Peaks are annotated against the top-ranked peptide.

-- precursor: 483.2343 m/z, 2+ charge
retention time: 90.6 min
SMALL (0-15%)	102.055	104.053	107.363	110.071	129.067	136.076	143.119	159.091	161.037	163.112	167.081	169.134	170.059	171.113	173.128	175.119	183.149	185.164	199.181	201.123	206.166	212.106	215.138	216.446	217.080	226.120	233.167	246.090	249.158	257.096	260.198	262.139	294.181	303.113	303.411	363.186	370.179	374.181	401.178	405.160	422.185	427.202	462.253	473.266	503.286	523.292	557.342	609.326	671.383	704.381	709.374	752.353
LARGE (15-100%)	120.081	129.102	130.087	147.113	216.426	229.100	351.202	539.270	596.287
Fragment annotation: 104.053 (M immonium) | 120.081 (F immonium) | 129.102 (y1-H2O) | 130.087 (y1-NH3) | 143.119 (int. LG-CO) | 147.113 (y1) | 171.113 (int. LG) | 229.100 (a2) | 246.090 (int. GGM) | 257.096 (b2) | 294.181 (y2) | 303.113 (int. GGMG) | 351.202 (y3) | 370.179 (b3) | 427.202 (b4) | 539.270 (y5) | 596.287 (y6) | 709.374 (y7)
Suggested sequence: C[+39.9949]LLGGMGFK
Confidence in the match: 0.75

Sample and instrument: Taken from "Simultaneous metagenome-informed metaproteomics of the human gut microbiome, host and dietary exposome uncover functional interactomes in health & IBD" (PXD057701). Organisms in this study: Homo sapiens and Mus musculus. Enzyme: trypsin. Ion dissociation was performed by HCD.